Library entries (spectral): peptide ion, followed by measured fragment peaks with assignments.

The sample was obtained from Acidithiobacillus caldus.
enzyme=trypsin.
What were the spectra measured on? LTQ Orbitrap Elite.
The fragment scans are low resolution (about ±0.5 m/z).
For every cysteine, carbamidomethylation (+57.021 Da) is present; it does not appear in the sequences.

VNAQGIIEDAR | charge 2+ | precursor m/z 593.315
(214.07, 16) = b2
(246.15, 15) = y2
(285.17, 16) = b3
(361.21, 15) = y3
(383.30, 5)
(396.25, 9) = b4-NH3
(404.20, 5)
(413.24, 21) = b4
(451.30, 7) = y8^2
(480.23, 8)
(482.39, 15)
(486.79, 19) = y9^2
(487.25, 6)
(490.30, 45) = y4
(500.81, 56)
(501.32, 34)
(566.35, 26) = b6-NH3
(583.40, 35) = b6
(584.39, 47) = p-H2O^2
(584.86, 38)
(585.29, 20)
(586.35, 45) = y5-NH3
(586.68, 57)
(603.38, 100) = y5
(679.45, 11) = b7-NH3
(696.50, 14) = b7
(704.48, 21)
(716.46, 21) = y6
(773.48, 76) = y7
(774.51, 14) = y7 M+1
(803.48, 12)
(808.47, 8) = b8-NH3
(825.55, 7) = b8
(901.58, 31) = y8
(902.53, 8) = y8 M+1
(916.62, 5)
(940.57, 22) = b9
(972.59, 46) = y9
(973.55, 8) = y9 M+1
(1097.55, 5)
Probability correct: 99%